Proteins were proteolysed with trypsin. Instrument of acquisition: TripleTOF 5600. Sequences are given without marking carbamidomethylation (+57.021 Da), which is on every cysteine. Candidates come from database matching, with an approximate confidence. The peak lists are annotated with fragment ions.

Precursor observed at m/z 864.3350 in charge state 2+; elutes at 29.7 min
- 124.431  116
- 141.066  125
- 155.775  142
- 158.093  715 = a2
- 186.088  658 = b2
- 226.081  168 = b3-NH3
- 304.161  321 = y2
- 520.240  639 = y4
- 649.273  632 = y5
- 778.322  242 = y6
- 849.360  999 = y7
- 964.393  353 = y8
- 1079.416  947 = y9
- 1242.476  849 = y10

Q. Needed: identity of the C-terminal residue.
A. That is glutamate (E).

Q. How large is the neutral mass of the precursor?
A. M = (m/z − 1.00728) × 2 = 1726.655 Da.

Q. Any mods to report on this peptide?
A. No modification to report.

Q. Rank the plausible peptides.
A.
#1 NAGNEYDDAEESERE (high, 99%)